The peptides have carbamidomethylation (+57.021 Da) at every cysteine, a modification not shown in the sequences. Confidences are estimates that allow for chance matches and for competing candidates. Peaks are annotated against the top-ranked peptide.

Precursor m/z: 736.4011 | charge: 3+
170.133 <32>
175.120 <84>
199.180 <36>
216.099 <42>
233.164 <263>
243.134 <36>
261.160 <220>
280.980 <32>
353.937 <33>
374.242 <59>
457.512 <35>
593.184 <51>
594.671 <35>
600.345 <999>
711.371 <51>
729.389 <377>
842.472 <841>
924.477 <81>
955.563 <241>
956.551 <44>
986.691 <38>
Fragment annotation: y1 at 175.120 | y5 at 600.345 | y6 at 729.389 | y7 at 842.472 | y8 at 955.563 | b2 at 261.160 | b3 at 374.242 | b7 at 924.477 | y6-H2O at 711.371 | a2 at 233.164 | int SQ at 216.099 | int IE at 243.134
Rank 1: FIIICNYLSQIIEPIQSR
Conf.: high, 90%
Monoisotopic mass: 2206.1820 Da
Cleavages seen: 8 of 17
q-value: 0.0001
Species: Nitrososphaera viennensis
Neutral mass: 2206.181 Da
Stretches of unproven order: F1-I2, I4-Y7, L8-Q10, P14-S17

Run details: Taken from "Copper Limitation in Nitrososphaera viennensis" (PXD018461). The sample was taken from Nitrososphaera viennensis EN76. The proteins were cleaved with trypsin. The data come from Q Exactive Plus. Charge deconvolution was applied to those fragments whose charge was readable.